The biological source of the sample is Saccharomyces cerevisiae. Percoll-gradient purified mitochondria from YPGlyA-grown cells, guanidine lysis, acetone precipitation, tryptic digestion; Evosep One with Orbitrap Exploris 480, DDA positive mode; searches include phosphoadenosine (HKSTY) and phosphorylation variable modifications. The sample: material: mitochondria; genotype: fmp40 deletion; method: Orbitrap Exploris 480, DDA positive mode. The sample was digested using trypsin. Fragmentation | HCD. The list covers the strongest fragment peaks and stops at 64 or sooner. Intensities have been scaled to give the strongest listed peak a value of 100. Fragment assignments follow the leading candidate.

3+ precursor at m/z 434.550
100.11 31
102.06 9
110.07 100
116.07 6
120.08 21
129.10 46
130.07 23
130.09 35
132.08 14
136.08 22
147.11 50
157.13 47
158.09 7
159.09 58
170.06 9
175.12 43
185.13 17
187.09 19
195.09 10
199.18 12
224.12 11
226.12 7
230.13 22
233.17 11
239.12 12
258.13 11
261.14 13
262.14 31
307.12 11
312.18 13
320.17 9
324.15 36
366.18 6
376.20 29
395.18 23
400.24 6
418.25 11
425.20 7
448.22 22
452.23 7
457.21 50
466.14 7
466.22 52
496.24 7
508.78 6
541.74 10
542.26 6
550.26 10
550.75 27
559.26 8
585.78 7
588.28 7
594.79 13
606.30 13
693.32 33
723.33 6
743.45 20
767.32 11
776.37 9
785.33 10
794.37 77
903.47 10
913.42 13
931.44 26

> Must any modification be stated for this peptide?
No, none.

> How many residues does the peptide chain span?
11 amino acid residues.

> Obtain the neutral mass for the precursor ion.
M = (m/z − 1.00728) × 3 = 1300.628 Da.

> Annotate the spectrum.
110.07  imm. H
129.10  y1-H2O
130.09  y1-NH3
147.11  y1
157.13  a2
159.09  imm. W
185.13  b2
230.13  int(AW-CO)
239.12  int(HT)
258.13  int(AW)
262.14  y2
324.15  int(WH)
395.18  int(AWH)
425.20  int(WHT)
448.22  y3
457.21  y8-H2O++
466.22  y8++
550.26  y9-H2O++
550.75  y9-NH3++
559.26  y9++
585.78  y10-H2O++
588.28  y5-H2O
594.79  y10++
606.30  y5
693.32  y6
776.37  y7-H2O
794.37  y7
913.42  y8-H2O
931.44  y8

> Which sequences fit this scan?
LAWHTSGTWDK, very high

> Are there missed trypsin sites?
None were missed.

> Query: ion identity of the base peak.
mz=110.07; ion=imm. H; description=the immonium ion of histidine

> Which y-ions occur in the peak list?
y1, y2, y3, y5, y6, y7, y8, y9 and y10.